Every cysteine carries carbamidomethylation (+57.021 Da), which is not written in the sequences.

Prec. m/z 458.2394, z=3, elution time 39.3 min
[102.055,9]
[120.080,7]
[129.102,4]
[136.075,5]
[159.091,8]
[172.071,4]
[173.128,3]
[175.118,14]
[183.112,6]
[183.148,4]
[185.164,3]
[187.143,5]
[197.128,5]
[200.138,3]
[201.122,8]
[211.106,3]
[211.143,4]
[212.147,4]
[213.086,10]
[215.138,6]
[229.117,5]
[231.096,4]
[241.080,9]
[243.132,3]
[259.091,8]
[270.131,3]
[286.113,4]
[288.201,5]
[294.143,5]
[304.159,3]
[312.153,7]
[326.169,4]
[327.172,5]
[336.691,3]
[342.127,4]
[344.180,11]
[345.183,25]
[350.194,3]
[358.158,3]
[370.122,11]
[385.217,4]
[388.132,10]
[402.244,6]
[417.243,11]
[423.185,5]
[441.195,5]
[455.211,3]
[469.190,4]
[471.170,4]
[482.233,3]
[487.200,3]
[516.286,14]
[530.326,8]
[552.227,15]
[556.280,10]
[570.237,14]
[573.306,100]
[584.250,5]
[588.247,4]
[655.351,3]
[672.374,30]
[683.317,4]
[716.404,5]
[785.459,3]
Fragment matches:
175.12 y1
288.20 y2
402.24 y3
516.29 y4
573.31 y5
672.37 y6
336.69 y6++
785.46 y7
259.09 b2
388.13 b3
487.20 b4
588.25 b5
385.22 y3-NH3
556.28 y5-NH3
655.35 y6-NH3
241.08 b2-H2O
370.12 b3-H2O
469.19 b4-H2O
570.24 b5-H2O
683.32 b6-H2O
102.06 a1
231.10 a2
172.07 GN internal
173.13 VT-CO internal
183.11 VT-H2O internal
187.14 TL-CO internal
197.13 TL-H2O internal
201.12 VT internal
211.11 EV-H2O internal
215.14 TL internal
229.12 EV internal
286.11 GNN internal
358.16 EEV internal
Call: EEEVTLVGNNLR - secure, 99%
Modifications: none; Formula: C57H97N17O22; Calculated mass: 1371.6994 Da; Backbone bonds with an ion: 10 of 11; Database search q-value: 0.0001; Protein: Tropomyosin-like (LOC116303629, A0A6P8IPS3); Protein positions: 152-163; Precursor neutral mass: 1371.696 Da; Specificity: one end was not made by the enzyme

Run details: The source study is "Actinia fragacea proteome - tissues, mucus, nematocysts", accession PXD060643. Source species: Actinia fragacea. The sample: extract: SDT buffer protein extract, trypsin digest. Enzymatic digestion was performed using trypsin. Acquired on Q Exactive HF with HCD.